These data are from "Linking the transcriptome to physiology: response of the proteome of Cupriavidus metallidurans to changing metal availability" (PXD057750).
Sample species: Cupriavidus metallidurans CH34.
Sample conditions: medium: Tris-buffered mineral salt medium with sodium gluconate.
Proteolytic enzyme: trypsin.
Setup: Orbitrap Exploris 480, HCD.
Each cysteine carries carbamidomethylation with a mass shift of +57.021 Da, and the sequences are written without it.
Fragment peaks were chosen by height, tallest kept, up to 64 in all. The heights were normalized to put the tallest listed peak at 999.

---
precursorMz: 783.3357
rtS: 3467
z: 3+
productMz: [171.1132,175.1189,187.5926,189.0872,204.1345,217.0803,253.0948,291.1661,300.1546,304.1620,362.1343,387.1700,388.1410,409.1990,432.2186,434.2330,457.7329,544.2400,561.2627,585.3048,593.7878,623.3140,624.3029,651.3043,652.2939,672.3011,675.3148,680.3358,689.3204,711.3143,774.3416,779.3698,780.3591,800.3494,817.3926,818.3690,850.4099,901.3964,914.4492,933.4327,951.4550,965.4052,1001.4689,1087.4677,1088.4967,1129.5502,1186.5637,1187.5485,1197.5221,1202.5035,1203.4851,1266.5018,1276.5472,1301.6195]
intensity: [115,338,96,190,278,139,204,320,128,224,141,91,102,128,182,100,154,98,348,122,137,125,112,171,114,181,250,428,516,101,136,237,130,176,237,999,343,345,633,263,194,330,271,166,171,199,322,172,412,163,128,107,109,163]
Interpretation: LGEVHDGAATMDWM[Oxidation]EQEQER [0.50] / IGEVHDGAATMDWM[Oxidation]EQEQER [0.50]
Measured neutral mass: 2346.985 Da
Identified fragments, taking the likeliest candidate:
m/z 171.11: b2
m/z 175.12: y1
m/z 253.09: HD internal
m/z 300.15: b3
m/z 304.16: y2
m/z 432.22: y3
m/z 544.24: y4-NH3
m/z 561.26: y4
m/z 623.31: a6
m/z 651.30: b6
m/z 672.30: y5-NH3
m/z 689.32: y5
m/z 779.37: b8
m/z 800.35: y6-H2O
m/z 818.37: y6
m/z 850.41: b9
m/z 901.40: y7-CH4SO
m/z 933.43: b10-H2O
m/z 951.46: b10
m/z 965.41: y7
m/z 1197.52: b12
m/z 1202.50: y9-CH4SO
m/z 1266.50: y9